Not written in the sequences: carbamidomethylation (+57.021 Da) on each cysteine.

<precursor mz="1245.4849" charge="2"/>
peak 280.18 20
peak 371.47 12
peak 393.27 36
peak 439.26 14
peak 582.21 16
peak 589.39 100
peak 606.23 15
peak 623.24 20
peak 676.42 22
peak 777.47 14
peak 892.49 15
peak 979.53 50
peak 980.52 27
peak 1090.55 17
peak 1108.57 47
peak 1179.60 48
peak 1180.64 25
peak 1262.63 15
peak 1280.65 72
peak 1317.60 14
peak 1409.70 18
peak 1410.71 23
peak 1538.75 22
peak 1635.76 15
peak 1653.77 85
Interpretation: SS[Phospho]S[Phospho]NDSVDEETAESDTSPVLEK[Label:2H(4)]
Est. probability: 35%
Runners-up: SS[Phospho]SNDS[Phospho]VDEETAESDTSPVLEK[Label:2H(4)] 25%; SSS[Phospho]NDS[Phospho]VDEETAESDTSPVLEK[Label:2H(4)] 20%; S[Phospho]S[Phospho]SNDSVDEETAESDTSPVLEK[Label:2H(4)] 10%
Same sequence; the site is what is uncertain.
Protein match: Protein SCAF11 (SCAF11, Q99590) | Location: 400-421 | Observed mass: 2488.955 Da
Ion assignments for the leading candidate: y2 (280.18); y3 (393.27); y5 (589.39); y6 (676.42); y7 (777.47); y8 (892.49); y9 (979.53); y10 (1108.57); y11 (1179.60); y12 (1280.65); y13 (1409.70); y14 (1538.75); y15 (1653.77); y10-H2O (1090.55); y12-H2O (1262.63); y15-H2O (1635.76); internal-PVLE (439.26)

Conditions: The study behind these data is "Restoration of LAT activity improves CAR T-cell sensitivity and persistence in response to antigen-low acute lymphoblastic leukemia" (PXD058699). Material from Homo sapiens was analysed. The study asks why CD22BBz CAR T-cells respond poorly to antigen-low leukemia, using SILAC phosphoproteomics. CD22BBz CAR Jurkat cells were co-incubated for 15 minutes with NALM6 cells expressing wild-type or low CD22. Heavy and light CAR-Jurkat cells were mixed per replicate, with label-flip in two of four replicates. The protease used was trypsin. For these measurements the instrument was Q Exactive HF-X. Note that fragments of known charge are reported as if singly charged.